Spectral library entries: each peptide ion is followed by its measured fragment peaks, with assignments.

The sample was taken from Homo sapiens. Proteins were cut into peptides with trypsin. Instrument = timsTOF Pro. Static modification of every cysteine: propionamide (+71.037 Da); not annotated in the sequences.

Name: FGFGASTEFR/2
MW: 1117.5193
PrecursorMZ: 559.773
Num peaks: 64
241.08 43
314.15 42
316.15 84
319.16 97
322.19 83 y2
338.18 44
383.17 102
383.23 39
385.19 44
429.23 52
432.19 59
432.25 52
451.23 43 y3
460.20 80
460.31 116
461.22 41
488.20 118
505.24 40
519.22 67
533.29 192
549.24 40 b6-H2O
552.28 270 y4
573.26 53
575.34 236
592.32 59
619.36 82
628.30 51
632.36 122
639.31 402 y5
649.40 50
651.35 77
670.30 71
671.30 137
688.31 62
688.42 483
692.34 67 y6-H2O
705.30 126
707.40 43
710.35 404 y6
714.42 43
718.43 71
735.42 103
756.41 68
759.38 50
761.37 40
767.37 999 y7
773.37 43
783.33 58
788.46 42
789.48 41
799.46 48
806.41 70
812.50 41
817.47 211
818.38 47
855.47 46
863.43 239
882.40 42
914.44 305 y8
946.51 107
971.46 374 y9
1022.49 220
1023.51 90
1024.50 75
Confidence: near certain, 99%

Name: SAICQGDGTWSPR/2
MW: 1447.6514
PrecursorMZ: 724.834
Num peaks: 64
255.11 51
260.14 47
272.16 62 b3
272.18 140 y2
288.14 37
303.11 135 CQ internal
315.13 60
359.21 212 y3
386.17 55
399.22 49
416.20 52 ICQ internal
431.16 45
432.19 55 GTWS internal
446.20 143 b4
469.24 110
475.16 42 CQGD internal
509.24 48
511.24 84
545.29 188 y4
556.26 47 b5-H2O
557.29 129
566.79 42
571.73 41
580.74 92 y10-NH3++
589.25 207 y10++
589.76 233 y10++ isotope
597.27 41
628.29 55
631.28 55 b6
635.80 51
636.80 45 y11-H2O++
637.29 115 y11-NH3++
645.80 151 y11++
646.33 121 y5
650.33 41
652.35 38
674.80 39
675.16 45
694.33 41
703.36 451 y6
710.83 38
716.83 48
733.36 149
818.39 156 y7
834.41 50
859.38 47
866.38 96
875.40 999 y8
879.40 45
893.42 62
986.43 84 y9-NH3
987.43 111
1003.46 637 y9
1021.47 82
1044.55 172
1072.46 50 b10-H2O
1097.45 47
1098.45 48
1132.58 50
1159.49 45 b11-H2O
1177.51 741 b11
1202.62 40
1265.54 61
1291.61 62
Confidence: near certain, 99%